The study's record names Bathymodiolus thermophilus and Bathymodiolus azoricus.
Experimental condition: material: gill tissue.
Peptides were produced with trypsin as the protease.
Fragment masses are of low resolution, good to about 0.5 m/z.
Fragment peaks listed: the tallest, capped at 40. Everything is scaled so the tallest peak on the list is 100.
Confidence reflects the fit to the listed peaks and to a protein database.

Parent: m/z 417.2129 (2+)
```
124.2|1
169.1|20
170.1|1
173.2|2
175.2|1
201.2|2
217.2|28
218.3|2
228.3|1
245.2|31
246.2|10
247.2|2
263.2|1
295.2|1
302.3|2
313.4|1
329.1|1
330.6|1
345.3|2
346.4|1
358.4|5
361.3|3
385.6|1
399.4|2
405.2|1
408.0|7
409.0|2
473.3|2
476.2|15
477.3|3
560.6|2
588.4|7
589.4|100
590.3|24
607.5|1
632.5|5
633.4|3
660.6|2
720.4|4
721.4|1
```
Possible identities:
  LMLDDAR (0.99)
Modified residues: none; Monoisotopic mass: 832.4113 Da; Precursor error: -0.0 ppm; Bond coverage: 5 of 6; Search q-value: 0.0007; Precursor neutral mass: 832.411 Da
Marked peaks:
246.2,y2
361.3,y3
476.2,y4
589.4,y5
720.4,y6
245.2,b2
358.4,b3
588.4,b5
217.2,a2
477.3,y4 iso1
590.3,y5 iso1
721.4,y6 iso1